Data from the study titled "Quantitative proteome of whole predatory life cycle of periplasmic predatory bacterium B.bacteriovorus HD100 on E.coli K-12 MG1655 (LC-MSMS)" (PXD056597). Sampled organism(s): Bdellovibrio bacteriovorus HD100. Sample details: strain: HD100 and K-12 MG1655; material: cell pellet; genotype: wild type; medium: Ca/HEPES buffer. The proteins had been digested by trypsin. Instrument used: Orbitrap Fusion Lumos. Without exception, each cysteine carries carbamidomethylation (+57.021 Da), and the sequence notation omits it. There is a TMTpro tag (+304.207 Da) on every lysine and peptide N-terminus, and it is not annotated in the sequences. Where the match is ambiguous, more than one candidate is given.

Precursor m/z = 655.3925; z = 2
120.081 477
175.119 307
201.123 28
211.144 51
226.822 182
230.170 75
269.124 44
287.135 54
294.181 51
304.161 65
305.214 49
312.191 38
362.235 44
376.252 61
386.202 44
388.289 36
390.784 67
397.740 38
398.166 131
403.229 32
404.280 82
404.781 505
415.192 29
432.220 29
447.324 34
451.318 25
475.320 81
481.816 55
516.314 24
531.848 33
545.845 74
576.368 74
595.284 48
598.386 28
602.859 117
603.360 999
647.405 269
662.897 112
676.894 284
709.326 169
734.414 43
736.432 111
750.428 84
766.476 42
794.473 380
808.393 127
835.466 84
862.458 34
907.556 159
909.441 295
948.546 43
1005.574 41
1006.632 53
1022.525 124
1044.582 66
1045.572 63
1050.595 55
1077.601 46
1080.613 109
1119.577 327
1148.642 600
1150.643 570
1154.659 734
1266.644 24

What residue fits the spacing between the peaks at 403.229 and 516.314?
The spacing of 113.085 matches leucine or isoleucine (L/I), whose residue mass is 113.084.

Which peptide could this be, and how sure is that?
GITAFIVER
How sure: high, 99%
Lower-ranked matches: -

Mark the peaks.
immonium F at 120.081, b5 at 794.473, y1 at 175.119, b4 at 647.405, b6 at 907.556, y7 at 835.466, b2 at 475.320, b3 at 576.368, y2 at 304.161, y2-17 at 287.135, b7 at 1006.632, cleaved tag at 305.214, y3-17 at 386.202, b1 at 362.235, y8 at 948.546, y6 at 734.414, a5 at 766.476, a2 at 447.324, y3 at 403.229, y4 at 516.314

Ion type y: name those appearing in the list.
y1, y2, y3, y4, y6, y7 and y8.